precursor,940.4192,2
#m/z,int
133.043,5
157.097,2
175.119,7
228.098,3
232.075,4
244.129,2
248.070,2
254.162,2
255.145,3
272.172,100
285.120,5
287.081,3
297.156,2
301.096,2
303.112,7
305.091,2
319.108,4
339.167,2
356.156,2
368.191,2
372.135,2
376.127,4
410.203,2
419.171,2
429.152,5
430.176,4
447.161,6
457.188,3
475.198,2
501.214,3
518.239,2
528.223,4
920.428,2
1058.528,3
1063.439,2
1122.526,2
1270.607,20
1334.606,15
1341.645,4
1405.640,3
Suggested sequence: VGSC[+57.0215]AAPDTTSLM[+15.9949]WDPR (0.99)
Mods: carbamidomethylation on C4 and oxidation on M13
Molecular formula: C78H122N22O28S2
Theoretical neutral mass: 1878.8240 Da
Mass error: -0.1 ppm
Intensity explained: 83%
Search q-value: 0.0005
Order not fixed by the main ion series: V1-G2, C4-A5, P7-D8, S11-D15
Identified fragments: y2 (272.172), y11-CH4SO (1270.607), y11 (1334.606), y1 (175.119), internal-C[+57.0215]AA (303.112), immonium C(cam) (133.043), internal-GSC[+57.0215]A (376.127), internal-C[+57.0215]A (232.075), internal-SC[+57.0215]A (319.108), y12-CH4SO (1341.645), b6-H2O (528.223), internal-GSC[+57.0215]-H2O (287.081), y9-CH4SO (1058.528), y2-NH3 (255.145), b5-H2O (457.188), y12 (1405.640), internal-GSC[+57.0215] (305.091), y9 (1122.526), internal-SC[+57.0215] (248.070), b2 (157.097), internal-SC[+57.0215]A-H2O (301.096), y7 (920.428), b3 (244.129), b5 (475.198), y2-H2O (254.162)

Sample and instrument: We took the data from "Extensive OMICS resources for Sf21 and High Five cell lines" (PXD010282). Organisms in this study: Spodoptera frugiperda and Trichoplusia ni. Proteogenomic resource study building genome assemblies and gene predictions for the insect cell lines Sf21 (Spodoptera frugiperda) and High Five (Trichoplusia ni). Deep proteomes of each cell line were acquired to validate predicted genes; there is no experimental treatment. The sample: strain: Sf21; material: cells; extract: tryptic peptides, high pH reversed-phase prefractionated; method: MaxQuant Andromeda peak list, HCD FTMS. Digest: trypsin. Charge deconvolution was applied to those fragments whose charge was readable.